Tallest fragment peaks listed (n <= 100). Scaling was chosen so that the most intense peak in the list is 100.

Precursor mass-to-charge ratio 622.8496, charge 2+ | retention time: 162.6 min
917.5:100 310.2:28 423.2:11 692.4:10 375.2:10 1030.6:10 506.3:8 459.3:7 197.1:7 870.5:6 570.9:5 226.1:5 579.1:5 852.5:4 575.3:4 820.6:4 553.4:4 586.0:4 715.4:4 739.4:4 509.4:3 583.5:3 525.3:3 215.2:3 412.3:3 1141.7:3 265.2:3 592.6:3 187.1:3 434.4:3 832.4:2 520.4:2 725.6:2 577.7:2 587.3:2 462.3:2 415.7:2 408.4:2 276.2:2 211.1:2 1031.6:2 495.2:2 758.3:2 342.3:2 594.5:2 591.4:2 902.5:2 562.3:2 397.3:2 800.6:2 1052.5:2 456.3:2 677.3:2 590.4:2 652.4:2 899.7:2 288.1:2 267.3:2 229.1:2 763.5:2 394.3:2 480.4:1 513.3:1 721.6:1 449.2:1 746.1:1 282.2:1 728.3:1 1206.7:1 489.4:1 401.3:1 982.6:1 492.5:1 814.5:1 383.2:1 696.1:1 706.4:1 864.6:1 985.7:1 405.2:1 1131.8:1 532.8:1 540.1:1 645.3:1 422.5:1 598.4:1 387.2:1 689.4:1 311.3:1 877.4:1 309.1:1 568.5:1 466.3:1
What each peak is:
  187.1 a_2
  197.1 b_2-H2O
  215.2 b_2
  310.2 b_3-H2O
  375.2 y_3
  459.3 y_7++
  506.3 y_4
  553.4 b_5
  692.4 y_5
  739.4 b_6
  820.6 y_6
  852.5 b_7-H2O
  870.5 b_7
  917.5 y_7
  1030.6 y_8
  1031.6 y_8 isotope
Matches:
1. LTLPQWMSIR [0.99]
Chemical formula: C57H93N15O14S; Monoisotopic mass: 1243.6747 Da; Error: +8.0 ppm; Matched intensity: 57%; Cleavages seen: 6 of 9; Order taken from the database: L1-T2, S8-R10

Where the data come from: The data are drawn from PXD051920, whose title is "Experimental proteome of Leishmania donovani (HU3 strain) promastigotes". Biological source: Leishmania donovani. Deep proteome profiling of Leishmania donovani HU3 promastigotes used for proteogenomic re-annotation of the genome, including new protein-coding genes, N-terminal extensions and post-translational modifications. A single cultured sample was digested by different procedures (S-Trap or in-gel, trypsin or chymotrypsin) and analysed by LC-MS/MS; there are no experimental groups. Experimental condition: strain: HU3; material: promastigote cells; time: mid-logarithmic growth phase; medium: RPMI with 10% fetal bovine serum and hemin. enzyme=trypsin. The measurements were made on LTQ Orbitrap Velos. Low-resolution MS/MS; allow 0.5 m/z on fragment masses.